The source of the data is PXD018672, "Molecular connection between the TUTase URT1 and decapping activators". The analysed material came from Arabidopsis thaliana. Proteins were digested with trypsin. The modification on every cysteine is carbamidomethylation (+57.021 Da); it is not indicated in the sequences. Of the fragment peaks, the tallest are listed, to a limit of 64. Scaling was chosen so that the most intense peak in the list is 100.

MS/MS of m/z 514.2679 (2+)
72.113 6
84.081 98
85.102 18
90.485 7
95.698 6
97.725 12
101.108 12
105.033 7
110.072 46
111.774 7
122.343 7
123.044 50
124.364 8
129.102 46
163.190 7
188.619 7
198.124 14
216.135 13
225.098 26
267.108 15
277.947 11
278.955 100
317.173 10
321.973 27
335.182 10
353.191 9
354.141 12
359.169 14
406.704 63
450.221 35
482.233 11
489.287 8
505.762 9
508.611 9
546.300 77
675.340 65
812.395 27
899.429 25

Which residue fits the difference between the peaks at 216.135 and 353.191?
Delta = 137.056; match: histidine (H) (residue mass 137.059).

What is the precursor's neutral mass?
It comes to 1026.521 Da, via (m/z − 1.00728) × 2.

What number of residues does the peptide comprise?
9 amino acid residues.

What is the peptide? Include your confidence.
KSHEGINSR
Confidence in the match: 99%

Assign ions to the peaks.
  489.287 y4+
  546.300 y5+
  675.340 y6+
  812.395 y7+
  406.704 y7++
  899.429 y8+
  450.221 y8++
  216.135 b2+
  353.191 b3+
  482.233 b4+
  359.169 y3-NH3+
  198.124 b2-H2O+
  335.182 b3-H2O+
  101.108 a1+
  505.762 parent-NH3++
  225.098 SH internal
  267.108 HE internal
  354.141 SHE internal
  84.081 imm(K-NH3)
  110.072 imm(H)

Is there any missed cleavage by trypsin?
1, namely after K1.

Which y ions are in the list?
y4, y5, y6, y7 and y8.